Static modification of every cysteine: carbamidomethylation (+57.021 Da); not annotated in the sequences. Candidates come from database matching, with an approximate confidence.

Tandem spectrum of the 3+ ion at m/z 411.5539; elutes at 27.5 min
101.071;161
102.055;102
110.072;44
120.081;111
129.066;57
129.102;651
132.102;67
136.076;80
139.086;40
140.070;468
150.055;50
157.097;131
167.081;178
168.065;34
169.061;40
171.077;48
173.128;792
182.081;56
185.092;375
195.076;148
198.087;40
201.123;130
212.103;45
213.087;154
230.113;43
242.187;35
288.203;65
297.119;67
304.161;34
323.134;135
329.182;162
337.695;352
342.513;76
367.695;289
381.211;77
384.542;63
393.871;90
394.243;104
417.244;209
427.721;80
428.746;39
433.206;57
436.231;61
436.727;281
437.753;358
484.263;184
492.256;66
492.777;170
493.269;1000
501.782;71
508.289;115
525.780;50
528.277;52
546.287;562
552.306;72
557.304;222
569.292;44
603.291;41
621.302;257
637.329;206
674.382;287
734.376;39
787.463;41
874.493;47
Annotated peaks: 132.102: y1 +L, 288.203: y2 +R, 417.244: y3 +E, 546.287: y4 +E, 674.382: y5 +K, 337.695: y5^2, 787.463: y6 +L, 874.493: y7 +S, 437.753: y7^2, 501.782: y8^2 +Q, 552.306: y9^2 +T, 528.277: y4-18, 329.182: y5-17^2, 428.746: y7-18^2, 492.777: y8-18^2, 493.269: y8-17^2, 213.087: b2-18, 102.055: a1, 101.071: immonium Q
Best candidate: ETQSLKEERL
Certainty: 99%
Also possible: n/a
Explained intensity: 39%
Cleavages seen: 9 of 9
Protein's organism: Homo sapiens
Neutral mass: 1231.640 Da
Order not fixed by the main ion series: none

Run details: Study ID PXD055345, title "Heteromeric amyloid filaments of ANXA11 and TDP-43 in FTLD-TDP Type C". The biological source of the sample is Homo sapiens. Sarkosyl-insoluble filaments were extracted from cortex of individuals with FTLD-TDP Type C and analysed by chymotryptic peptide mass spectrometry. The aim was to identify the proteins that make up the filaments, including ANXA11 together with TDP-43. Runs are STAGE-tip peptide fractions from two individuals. Sample conditions: material: prefrontal cortex, sarkosyl-insoluble filament extract; clinical group: FTLD-TDP type C; extract: sarkosyl-insoluble, chymotrypsin digest; fraction: 1. Protein cleavage by chymotrypsin. Run on Q Exactive Plus, fragmented with HCD.